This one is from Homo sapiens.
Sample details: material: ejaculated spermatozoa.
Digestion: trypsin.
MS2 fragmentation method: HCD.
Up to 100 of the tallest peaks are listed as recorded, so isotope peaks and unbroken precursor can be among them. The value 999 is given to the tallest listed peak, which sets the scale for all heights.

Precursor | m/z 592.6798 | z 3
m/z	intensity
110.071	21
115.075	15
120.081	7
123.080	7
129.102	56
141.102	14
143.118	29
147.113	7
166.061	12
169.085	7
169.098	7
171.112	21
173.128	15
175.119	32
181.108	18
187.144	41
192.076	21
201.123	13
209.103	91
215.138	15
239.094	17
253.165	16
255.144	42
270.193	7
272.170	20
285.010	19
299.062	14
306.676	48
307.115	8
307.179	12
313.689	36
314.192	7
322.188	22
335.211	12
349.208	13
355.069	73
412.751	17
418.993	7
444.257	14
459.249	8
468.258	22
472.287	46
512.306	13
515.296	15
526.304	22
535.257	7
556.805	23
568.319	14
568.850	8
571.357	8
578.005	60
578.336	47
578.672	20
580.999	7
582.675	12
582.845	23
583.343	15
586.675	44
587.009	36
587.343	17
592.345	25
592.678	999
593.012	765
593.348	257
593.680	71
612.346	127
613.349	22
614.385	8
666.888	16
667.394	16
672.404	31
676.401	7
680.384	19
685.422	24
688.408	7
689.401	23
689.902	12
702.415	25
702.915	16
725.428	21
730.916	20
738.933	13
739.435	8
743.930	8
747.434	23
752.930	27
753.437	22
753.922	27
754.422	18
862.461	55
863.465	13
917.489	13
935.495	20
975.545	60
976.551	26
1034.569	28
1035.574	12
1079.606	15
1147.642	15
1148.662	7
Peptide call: LREARAPASVLPAATPR (prob. 0.99)
Mods: none; Molecular formula: C77H134N26O22; Calculated monoisotopic mass: 1775.0166 Da; Intensity explained: 72%; Precursor neutral mass: 1775.018 Da; Order taken from the database: L1-R2, A4-R5, P7-S9
Fragment ions: 592.678 -> precursor 3+ | 593.012 -> precursor 3+ iso1 | 593.348 -> precursor 3+ iso2 | 612.346 -> y6 | 593.680 -> precursor 3+ iso3 | 306.676 -> y6 2+ | 586.675 -> precursor-H2O 3+ | 255.144 -> y2-NH3 | 313.689 -> b5 2+ | 587.009 -> precursor-H2O 3+ iso1 | 175.119 -> y1 | 1034.569 -> b10-NH3 | 752.930 -> b15 2+ | 753.922 -> y15 2+ | 702.415 -> b14 2+ | 582.845 -> b11 2+ | 689.401 -> y14 2+ | 613.349 -> y6 iso1 | 468.258 -> b9-NH3 2+ | 526.304 -> b10 2+ | 753.437 -> b15 2+ iso1 | 725.428 -> y7 | 272.170 -> y2 | 935.495 -> b9-NH3 | 680.384 -> b6-NH3 | 754.422 -> y15 2+ iso1 | 412.751 -> y8 2+ | 587.343 -> precursor-H2O 3+ iso2 | 702.915 -> b14 2+ iso1 | 666.888 -> b13 2+ | 253.165 -> b2-NH3 | 667.394 -> b13 2+ iso1 | 583.343 -> b11 2+ iso1 | 515.296 -> y5 | 444.257 -> y4 | 141.102 -> AP-CO internal | 349.208 -> b6 2+ | 307.179 -> y6 2+ iso1 | 1035.574 -> b10-NH3 iso1 | 689.902 -> y14 2+ iso1 | 743.930 -> b15-H2O 2+ | 270.193 -> b2 | 169.098 -> AP internal | 314.192 -> b5 2+ iso1